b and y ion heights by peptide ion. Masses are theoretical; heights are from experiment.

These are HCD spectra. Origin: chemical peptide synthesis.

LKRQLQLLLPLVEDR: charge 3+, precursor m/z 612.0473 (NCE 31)
175.119 8 y1
242.186 1 b2
290.146 6 y2
316.174 1 y5(2+)
320.219 1 b5(2+)
364.701 45 y6(2+)
384.248 6 b6(2+)
398.287 1 b3
419.188 4 y3
421.243 5 y7(2+)
440.790 37 b7(2+)
497.332 52 b8(2+)
518.257 15 y4
526.346 1 b4
553.874 21 b9(2+)
602.400 2 b10(2+)
631.341 10 y5
639.430 3 b5
658.942 1 b11(2+)
728.394 100 y6
767.489 6 b6
796.978 1 y13(2+)
841.478 14 y7
861.025 1 y14(2+)
880.573 7 b7
954.562 5 y8
993.657 9 b8
1067.646 2 y9
1106.741 10 b9

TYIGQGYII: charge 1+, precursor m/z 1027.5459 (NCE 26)
245.186 6 y2
265.118 37 b2
378.202 18 b3
435.224 22 b4
563.282 32 b5
593.329 14 y5
620.304 39 b6
650.351 37 y6
763.435 49 y7
783.367 100 b7
896.451 68 b8

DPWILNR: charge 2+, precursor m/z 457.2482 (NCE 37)
175.119 27 y1
213.087 22 b2
289.162 13 y2
399.166 14 b3
399.735 4 y6(2+)
402.246 67 y3
512.250 1 b4
515.330 100 y4
701.409 73 y5
798.462 2 y6

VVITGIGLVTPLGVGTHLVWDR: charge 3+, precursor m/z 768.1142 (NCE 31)
175.119 17 y1
199.144 87 b2
290.146 7 y2
312.228 16 b3
413.276 10 b4
470.297 26 b5
476.225 21 y3
492.257 3 y8(2+)
541.791 2 y9(2+)
570.301 15 y10(2+)
575.294 14 y4
583.381 6 b6
626.844 6 y11(2+)
640.403 7 b7
675.370 100 y12(2+)
688.378 11 y5
725.894 61 y13(2+)
753.487 3 b8
775.428 18 y14(2+)
825.437 11 y6
831.970 6 y15(2+)
860.481 31 y16(2+)
917.023 5 y17(2+)
926.484 8 y7
945.533 10 y18(2+)
983.506 47 y8
996.057 10 y19(2+)
1052.599 5 y20(2+)
1082.574 10 y9
1139.596 32 y10
1252.680 8 y11
1349.732 91 y12
1450.780 35 y13
1549.849 10 y14
1719.954 2 y16

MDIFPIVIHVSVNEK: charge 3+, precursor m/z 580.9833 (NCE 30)
147.113 10 y1
247.075 55 b2
276.155 4 y2
360.159 29 b3
390.198 3 y3
406.717 7 y7(2+)
463.259 2 y8(2+)
489.267 2 y4
512.793 15 y9(2+)
569.335 8 y10(2+)
576.299 14 y5
617.861 100 y11(2+)
675.367 14 y6
676.376 8 b12(2+)
691.396 43 y12(2+)
747.938 6 y13(2+)
805.451 9 y14(2+)
812.426 30 y7
925.510 24 y8
1024.579 18 y9
1137.663 4 y10
1234.715 17 y11

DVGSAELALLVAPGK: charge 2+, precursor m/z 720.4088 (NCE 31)
147.113 8 y1
204.134 8 y2
215.103 34 b2
272.124 16 b3
301.187 100 y3
359.156 10 b4
372.224 74 y4
430.193 4 b5
471.293 21 y5
559.236 10 b6
584.377 24 y6
672.320 9 b7
697.461 28 y7
743.357 12 b8
768.498 43 y8
856.441 14 b9
881.582 32 y9
969.525 7 b10
1010.624 30 y10
1068.594 1 b11
1081.662 23 y11
1168.694 7 y12
1225.715 32 y13

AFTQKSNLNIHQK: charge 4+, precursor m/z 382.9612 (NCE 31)
147.113 100 y1
219.113 33 b2
263.161 11 y4(2+)
275.171 40 y2
376.724 6 y6(2+)
412.230 86 y3
437.577 12 y11(3+)
477.262 10 y8(2+)
525.314 51 y4
541.309 47 y9(2+)
605.339 15 y10(2+)
639.357 52 y5
655.862 8 y11(2+)
752.441 19 y6
866.484 15 y7
953.516 31 y8

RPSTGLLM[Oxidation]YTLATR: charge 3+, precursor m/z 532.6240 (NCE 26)
175.119 7 y1
276.167 9 y2
281.171 2 y5(2+)
306.677 3 b6(2+)
347.204 26 y3
363.219 21 b7(2+)
436.221 14 y7(2+)
436.737 34 b8(2+)
460.288 49 y4
492.763 3 y8(2+)
499.262 15 b5
518.268 8 b9(2+)
561.336 57 y5
568.792 21 b10(2+)
612.346 76 b6
724.399 91 y6
725.430 100 b7
871.434 29 y7
872.466 43 b8
984.518 3 y8
1035.529 2 b9

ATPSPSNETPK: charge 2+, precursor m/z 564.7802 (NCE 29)
147.113 1 y1
173.092 8 b2
244.166 3 y2
270.145 1 b3
345.213 1 y3
357.177 1 b4
386.695 19 y7(2+)
430.211 3 y8(2+)
474.256 1 y4
478.738 100 y9(2+)
529.262 3 y10(2+)
588.299 1 y5
675.331 2 y6
772.384 37 y7
859.416 8 y8
956.468 21 y9